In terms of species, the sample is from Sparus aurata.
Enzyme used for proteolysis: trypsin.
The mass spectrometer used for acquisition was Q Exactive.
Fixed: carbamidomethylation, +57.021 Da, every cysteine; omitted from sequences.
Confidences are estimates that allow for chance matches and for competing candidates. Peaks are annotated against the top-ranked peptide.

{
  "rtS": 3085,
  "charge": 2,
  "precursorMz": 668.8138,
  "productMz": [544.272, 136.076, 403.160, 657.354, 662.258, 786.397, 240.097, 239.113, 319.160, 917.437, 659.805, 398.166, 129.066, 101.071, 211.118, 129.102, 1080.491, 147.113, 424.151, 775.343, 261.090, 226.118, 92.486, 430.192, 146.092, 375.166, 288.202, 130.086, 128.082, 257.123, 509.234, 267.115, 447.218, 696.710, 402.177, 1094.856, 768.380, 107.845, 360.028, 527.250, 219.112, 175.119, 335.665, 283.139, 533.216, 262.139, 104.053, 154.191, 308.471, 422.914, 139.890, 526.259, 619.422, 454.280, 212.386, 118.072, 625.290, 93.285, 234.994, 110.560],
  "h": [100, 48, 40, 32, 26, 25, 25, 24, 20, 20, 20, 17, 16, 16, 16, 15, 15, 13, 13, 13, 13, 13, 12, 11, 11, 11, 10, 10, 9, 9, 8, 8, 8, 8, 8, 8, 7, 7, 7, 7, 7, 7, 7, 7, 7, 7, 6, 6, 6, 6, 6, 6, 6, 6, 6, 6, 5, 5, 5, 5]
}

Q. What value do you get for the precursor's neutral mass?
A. In daltons, 1335.613, from (m/z − 1.00728) × 2.

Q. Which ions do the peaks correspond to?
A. 101.071 = a1, 104.053 = imm. M, 129.102 = y1-18, 130.086 = y1-17, 136.076 = imm. Y, 147.113 = y1, 226.118 = PQ internal, 239.113 = b2-18, 240.097 = b2-17, 257.123 = b2, 261.090 = ME internal, 262.139 = y2, 283.139 = PQG internal, 319.160 = y3, 398.166 = PQGD internal, 402.177 = b3-18, 403.160 = b3-17, 424.151 = YME internal, 430.192 = y4-17, 447.218 = y4, 526.259 = y5-18, 533.216 = b4-18, 544.272 = y5, 657.354 = y6, 659.805 = precursor-18^2+, 662.258 = b5-18, 768.380 = y7-18, 775.343 = b6-18, 786.397 = y7, 917.437 = y8, 1080.491 = y9

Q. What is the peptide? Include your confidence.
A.
1. QQYMELPQGDK [0.99]

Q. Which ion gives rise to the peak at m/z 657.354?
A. m/z 657.354 is identified as y6, representing the last 6 residues (LPQGDK), charge 1+.